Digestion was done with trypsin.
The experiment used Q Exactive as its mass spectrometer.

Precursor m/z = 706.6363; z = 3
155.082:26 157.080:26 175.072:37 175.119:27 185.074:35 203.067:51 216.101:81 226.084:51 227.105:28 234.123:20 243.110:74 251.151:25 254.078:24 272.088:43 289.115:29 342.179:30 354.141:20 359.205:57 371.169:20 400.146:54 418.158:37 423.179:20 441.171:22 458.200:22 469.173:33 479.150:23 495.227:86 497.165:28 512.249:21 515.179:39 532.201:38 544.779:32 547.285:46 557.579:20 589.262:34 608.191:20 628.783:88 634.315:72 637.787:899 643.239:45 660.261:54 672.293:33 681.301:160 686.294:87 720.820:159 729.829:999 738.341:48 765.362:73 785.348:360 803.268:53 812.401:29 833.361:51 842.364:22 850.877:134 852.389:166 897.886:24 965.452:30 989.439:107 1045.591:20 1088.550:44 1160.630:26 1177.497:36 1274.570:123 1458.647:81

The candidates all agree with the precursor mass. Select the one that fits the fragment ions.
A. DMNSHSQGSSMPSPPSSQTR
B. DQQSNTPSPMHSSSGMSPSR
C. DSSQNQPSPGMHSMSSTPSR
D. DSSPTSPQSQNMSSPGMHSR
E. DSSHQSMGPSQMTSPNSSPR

Final answer: C, DSSQNQPSPGMHSMSSTPSR.

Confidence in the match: 0.99
Matched peaks: int PG at 155.082, a2 at 175.072, y1 at 175.119, b2 at 203.067, int QN at 243.110, b3-H2O at 272.088, y3-NH3 at 342.179, y3 at 359.205, int QNQ at 371.169, b4-H2O at 400.146, b4 at 418.158, int PGMH at 423.179, int SQNQ at 458.200, y9^2 at 495.227, b5-NH3 at 515.179, b5 at 532.201, y5 at 547.285, y11^2 at 589.262, y12-H2O^2 at 628.783, y6 at 634.315, y12^2 at 637.787, b6-NH3 at 643.239, b6 at 660.261, y13-H2O^2 at 672.293, y13^2 at 681.301, y14-H2O^2 at 720.820, y14^2 at 729.829, y7 at 765.362, y15-NH3^2 at 785.348, y16-NH3^2 at 842.364, y16^2 at 850.877, y8 at 852.389, y9 at 989.439, y11 at 1177.497, y12 at 1274.570, y14 at 1458.647